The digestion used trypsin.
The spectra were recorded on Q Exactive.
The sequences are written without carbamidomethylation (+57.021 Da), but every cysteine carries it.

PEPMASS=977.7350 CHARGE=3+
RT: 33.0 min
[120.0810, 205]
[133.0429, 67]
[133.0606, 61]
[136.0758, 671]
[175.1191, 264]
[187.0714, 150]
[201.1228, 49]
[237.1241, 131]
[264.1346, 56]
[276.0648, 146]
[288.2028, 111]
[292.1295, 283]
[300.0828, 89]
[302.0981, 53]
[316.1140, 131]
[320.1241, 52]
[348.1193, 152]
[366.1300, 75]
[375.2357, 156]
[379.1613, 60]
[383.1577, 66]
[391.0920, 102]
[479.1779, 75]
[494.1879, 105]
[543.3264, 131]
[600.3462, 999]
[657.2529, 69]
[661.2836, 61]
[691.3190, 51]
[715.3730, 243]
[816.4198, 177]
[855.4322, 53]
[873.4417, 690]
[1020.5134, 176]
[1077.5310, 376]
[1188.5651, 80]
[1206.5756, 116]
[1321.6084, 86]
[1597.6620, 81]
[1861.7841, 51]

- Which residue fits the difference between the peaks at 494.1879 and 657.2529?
  Observed 163.0650, residue mass 163.0633, matched to tyrosine (Y).

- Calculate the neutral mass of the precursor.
  From (m/z − 1.00728) × 3 we get 2930.183 Da.

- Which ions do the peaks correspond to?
  175.12 y1 | 288.20 y2 | 375.24 y3 | 543.33 y5 | 600.35 y6 | 715.37 y7 | 816.42 y8 | 873.44 y9 | 1020.51 y10 | 1077.53 y11 | 1206.58 y12 | 1321.61 y13 | 366.13 b3 | 494.19 b4 | 657.25 b5 | 855.43 y9-H2O | 1188.57 y12-H2O | 348.12 b3-H2O | 187.07 internal GE | 201.12 internal VT | 264.13 internal YQ-CO | 276.06 internal DC | 292.13 internal YQ | 302.10 internal DEG | 316.11 internal GEE | 379.16 internal SYQ | 391.09 internal DCD | 479.18 internal YGEE | 120.08 immonium F | 133.04 immonium C(cam) | 136.08 immonium Y

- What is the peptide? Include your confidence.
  {"DSYQYGEEVTYDCDEGFGTDGPASIR": 0.99}

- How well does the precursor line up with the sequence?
  Theory gives m/z 977.7348; the error is then +0.2 ppm.

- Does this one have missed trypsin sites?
  No missed cleavages.

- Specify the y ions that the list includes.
  y1, y2, y3, y5, y6, y7, y8, y9, y10, y11, y12 and y13.